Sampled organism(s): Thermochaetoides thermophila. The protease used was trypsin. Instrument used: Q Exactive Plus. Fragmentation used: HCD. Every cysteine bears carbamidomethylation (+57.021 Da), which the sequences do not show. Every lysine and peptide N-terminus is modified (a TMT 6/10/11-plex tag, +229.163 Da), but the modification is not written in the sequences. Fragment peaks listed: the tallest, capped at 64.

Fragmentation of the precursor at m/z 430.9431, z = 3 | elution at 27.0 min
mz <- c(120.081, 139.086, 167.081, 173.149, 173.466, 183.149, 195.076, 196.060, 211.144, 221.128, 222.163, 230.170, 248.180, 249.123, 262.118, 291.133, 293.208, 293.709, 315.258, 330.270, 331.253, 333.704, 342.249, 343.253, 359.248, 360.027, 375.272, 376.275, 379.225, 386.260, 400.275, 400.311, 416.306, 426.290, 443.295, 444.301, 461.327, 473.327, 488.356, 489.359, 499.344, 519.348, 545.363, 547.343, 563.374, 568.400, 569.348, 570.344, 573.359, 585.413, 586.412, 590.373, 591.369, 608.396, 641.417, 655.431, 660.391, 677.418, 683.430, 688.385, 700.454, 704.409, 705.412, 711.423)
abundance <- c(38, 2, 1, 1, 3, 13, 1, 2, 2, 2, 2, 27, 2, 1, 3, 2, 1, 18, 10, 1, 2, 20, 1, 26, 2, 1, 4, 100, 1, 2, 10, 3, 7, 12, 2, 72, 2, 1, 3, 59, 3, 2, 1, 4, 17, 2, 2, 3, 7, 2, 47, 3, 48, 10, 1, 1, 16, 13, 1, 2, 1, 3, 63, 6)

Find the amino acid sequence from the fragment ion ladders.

The precursor at m/z 430.9431 with charge 3+ has a neutral mass of 1289.807 Da.

y-ion ladder, read starting at the C-terminus, from H2O plus a proton (19.018):
y1 376.275: +357.257 = K(+229.16)
y2 489.359: +113.084 = L/I
y3 586.412: +97.053 = P
y4 700.454: +114.042 = N
How far from the last y ion to MH+? 590.36 = a gap, left open

We read the b series from the N-terminus, starting from a proton (1.007):
b1 343.253: +342.246 = L/I with the terminal +229.16
b2 444.301: +101.048 = T
b3 591.369: +147.068 = F
b4 705.412: +114.043 = N
The last b ion falls 567.39 short of MH+ minus water, which corresponds to a gap, left open

Peptide: LTFNPLK | calculated mass: 1289.811 Da. The ladders do not distinguish L from I.

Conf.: confident, 99%
Fragment matches:
- 376.275: y1
- 444.301: b2
- 705.412: b4
- 489.359: y2
- 591.369: b3
- 586.412: y3
- 120.081: imm. F
- 230.170: cleaved tag
- 343.253: b1
- 293.709: y3++
- 563.374: a3
- 677.418: a4
- 183.149: internal PL-CO
- 426.290: b2-H2O
- 315.258: a1
- 573.359: b3-H2O
- 416.306: a2
- 262.118: internal FN
- 211.144: internal PL
- 688.385: b4-NH3
- 359.248: y1-NH3
- 221.128: internal TF-CO
- 568.400: y3-H2O
- 683.430: y4-NH3
- 700.454: y4
- 249.123: internal TF